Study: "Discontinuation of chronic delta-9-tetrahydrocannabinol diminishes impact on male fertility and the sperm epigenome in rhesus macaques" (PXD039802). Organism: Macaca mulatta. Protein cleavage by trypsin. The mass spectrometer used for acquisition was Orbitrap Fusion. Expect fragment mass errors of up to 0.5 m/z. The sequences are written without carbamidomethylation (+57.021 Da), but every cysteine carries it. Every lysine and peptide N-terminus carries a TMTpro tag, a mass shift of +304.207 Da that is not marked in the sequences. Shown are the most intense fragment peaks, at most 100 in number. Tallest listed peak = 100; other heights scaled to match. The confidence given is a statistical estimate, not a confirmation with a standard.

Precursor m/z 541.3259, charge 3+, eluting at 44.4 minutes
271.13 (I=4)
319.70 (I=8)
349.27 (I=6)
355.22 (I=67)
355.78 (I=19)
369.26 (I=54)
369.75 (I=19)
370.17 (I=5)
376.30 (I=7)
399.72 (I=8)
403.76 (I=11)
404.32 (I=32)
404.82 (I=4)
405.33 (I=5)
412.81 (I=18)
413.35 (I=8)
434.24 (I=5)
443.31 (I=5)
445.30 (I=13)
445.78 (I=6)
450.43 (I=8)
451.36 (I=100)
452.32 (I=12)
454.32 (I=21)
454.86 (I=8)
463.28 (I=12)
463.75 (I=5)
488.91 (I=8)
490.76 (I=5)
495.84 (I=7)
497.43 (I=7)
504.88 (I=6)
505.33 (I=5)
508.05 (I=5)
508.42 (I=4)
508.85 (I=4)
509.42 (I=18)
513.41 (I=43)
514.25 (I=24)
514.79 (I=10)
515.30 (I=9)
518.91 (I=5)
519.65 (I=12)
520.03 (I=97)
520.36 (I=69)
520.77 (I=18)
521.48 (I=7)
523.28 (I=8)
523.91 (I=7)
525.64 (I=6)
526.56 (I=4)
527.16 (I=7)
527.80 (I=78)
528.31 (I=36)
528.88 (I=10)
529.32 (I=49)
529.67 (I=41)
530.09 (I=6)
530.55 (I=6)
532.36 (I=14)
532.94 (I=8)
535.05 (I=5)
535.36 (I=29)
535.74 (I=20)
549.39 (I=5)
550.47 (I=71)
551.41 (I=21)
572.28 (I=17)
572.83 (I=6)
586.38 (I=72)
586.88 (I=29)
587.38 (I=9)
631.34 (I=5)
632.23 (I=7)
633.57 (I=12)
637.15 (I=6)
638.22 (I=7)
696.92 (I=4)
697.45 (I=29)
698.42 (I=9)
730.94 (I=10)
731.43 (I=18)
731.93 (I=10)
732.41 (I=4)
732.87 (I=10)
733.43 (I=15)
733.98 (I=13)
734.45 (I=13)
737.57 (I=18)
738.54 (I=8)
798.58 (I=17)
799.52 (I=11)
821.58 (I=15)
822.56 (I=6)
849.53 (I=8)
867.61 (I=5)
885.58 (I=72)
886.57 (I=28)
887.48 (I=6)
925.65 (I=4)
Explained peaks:
y1 +K	451.36
y2 +V	550.47
y3 +M[Oxidation]	697.45
y4 +T	798.58
y5 +S	885.58
y5 2+	443.31
b1 +V	404.32
b4 +HPV	737.57
b4 2+	369.26
b5 2+ +S	412.81
b6 +T	925.65
b6 2+	463.28
b8 2+ +M[Oxidation]V	586.38
b5-H2O 2+	403.76
b6-H2O 2+	454.32
b7-H2O 2+	527.80
a1	376.30
a2	513.41
y2-H2O or y7-H2O 2+	532.36
parent-H2O 3+	535.36
y1 isotope	452.32
y2 isotope	551.41
y3 isotope	698.42
b4 isotope	738.54
y4 isotope	799.52
y5 isotope	886.57
Call: VHPVSTM[Oxidation]VK, 0.99
PTMs: oxidation on M7; Chemical formula: C60[13C]14H126N14[15N]4O19S; Monoisotopic mass: 1620.9518 Da; Mass error: +2.5 ppm; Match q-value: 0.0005; Organism: Macaca mulatta; Neutral mass: 1620.956 Da